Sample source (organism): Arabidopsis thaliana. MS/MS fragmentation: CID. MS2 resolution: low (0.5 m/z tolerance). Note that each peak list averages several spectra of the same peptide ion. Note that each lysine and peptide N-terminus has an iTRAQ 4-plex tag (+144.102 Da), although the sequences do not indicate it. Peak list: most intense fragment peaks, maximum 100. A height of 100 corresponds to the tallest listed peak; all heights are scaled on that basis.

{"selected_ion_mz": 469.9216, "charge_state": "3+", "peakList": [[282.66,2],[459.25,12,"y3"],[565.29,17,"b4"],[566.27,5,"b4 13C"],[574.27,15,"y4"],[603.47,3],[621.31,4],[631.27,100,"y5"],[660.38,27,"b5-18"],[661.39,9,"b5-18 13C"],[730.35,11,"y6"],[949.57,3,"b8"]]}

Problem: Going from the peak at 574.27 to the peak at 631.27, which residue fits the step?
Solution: The step is 57.00; glycine (G) has residue mass 57.02 and matches it.

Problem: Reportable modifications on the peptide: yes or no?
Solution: No, none to report.

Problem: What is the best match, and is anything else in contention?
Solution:
#1 YIGSLVGDFHR: 99%

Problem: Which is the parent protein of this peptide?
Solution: Fructose-1,6-bisphosphatase 1, chloroplastic (CFBP1, P25851), residues 329 to 339.

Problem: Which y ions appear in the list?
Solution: y3, y4, y5 and y6.

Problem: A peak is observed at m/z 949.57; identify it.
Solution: The m/z 949.57 peak is b8, meaning the first 8 residues (YIGSLVGD), charge 1+.

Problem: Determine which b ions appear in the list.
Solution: b4 and b8.